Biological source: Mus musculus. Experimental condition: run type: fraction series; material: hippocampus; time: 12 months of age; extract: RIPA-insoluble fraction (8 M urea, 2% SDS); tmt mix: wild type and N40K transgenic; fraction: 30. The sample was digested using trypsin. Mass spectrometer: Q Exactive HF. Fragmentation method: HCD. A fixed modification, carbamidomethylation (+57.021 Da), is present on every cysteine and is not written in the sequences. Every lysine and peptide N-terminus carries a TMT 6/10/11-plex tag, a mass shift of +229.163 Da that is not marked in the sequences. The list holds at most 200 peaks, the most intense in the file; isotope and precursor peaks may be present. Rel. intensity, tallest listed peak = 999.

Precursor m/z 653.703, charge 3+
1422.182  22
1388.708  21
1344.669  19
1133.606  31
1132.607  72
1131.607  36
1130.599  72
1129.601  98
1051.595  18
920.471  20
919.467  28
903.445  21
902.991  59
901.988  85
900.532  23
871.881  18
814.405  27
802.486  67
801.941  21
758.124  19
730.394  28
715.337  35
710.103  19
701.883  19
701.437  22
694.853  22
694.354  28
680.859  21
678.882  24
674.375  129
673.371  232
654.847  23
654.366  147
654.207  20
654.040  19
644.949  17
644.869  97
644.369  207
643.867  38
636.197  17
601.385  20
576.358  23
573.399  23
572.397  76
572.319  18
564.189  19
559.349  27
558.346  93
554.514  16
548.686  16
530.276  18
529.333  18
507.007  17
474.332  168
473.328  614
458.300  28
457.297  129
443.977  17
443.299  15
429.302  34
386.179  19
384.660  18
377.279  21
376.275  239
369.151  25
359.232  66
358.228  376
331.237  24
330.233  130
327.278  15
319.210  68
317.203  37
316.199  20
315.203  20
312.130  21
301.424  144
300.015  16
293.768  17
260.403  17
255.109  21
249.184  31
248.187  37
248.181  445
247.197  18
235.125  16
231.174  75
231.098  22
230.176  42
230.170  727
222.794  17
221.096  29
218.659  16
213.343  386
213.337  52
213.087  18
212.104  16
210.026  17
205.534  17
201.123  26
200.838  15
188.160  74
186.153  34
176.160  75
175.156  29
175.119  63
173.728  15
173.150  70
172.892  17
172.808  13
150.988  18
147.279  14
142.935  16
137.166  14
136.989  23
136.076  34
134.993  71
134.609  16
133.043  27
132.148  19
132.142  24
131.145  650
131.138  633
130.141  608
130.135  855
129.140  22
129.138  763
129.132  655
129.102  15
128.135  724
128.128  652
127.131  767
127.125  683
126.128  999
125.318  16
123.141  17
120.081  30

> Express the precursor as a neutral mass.
1958.087 Da. Working: subtract the proton mass 1.00728 from the m/z, then multiply by 3.

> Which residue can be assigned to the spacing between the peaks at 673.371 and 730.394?
It works out to 57.023, which fits glycine (G) (residue mass 57.021).

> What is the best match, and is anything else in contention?
QVTN(deam)GGDRVTEVPK [almost certain, 99%]

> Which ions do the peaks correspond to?
126.13 = reporter ion; 130.14 = reporter ion; 127.13 = reporter ion; 129.14 = reporter ion; 230.17 = cleaved tag; 128.14 = reporter ion; 127.13 = reporter ion; 129.13 = reporter ion; 128.13 = reporter ion; 131.15 = reporter ion; 131.14 = reporter ion; 473.33 = y2; 130.14 = reporter ion; 358.23 = b1; 376.28 = y1; 673.37 = b4; 474.33 = y2 isotope; 330.23 = a1; 457.30 = b2; 674.38 = b4 isotope; 558.35 = b3; 572.40 = y3; 231.17 = cleaved tag isotope; 802.49 = y5; 359.23 = b1 isotope; 643.87 = y10^2; 429.30 = a2; 694.35 = b11^2; 730.39 = b5; 458.30 = b2 isotope; 559.35 = b3 isotope; 331.24 = a1 isotope; 132.14 = reporter ion isotope; 573.40 = y3 isotope; 701.44 = y4; 129.14 = reporter ion; 694.85 = b11^2 isotope; 377.28 = y1 isotope; 386.18 = int GGDR; 132.15 = reporter ion isotope; 529.33 = y7^2

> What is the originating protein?
Neuroblastoma amplified sequence (Nbas, E9Q411), residues 284 to 297.

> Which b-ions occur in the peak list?
b1, b2, b3, b4, b5 and b11.

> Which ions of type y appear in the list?
y1, y2, y3, y4, y5, y7 and y10.

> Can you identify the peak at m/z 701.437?
Ion y4 is the peak at m/z 701.437: the last 4 residues (EVPK), charge 1+.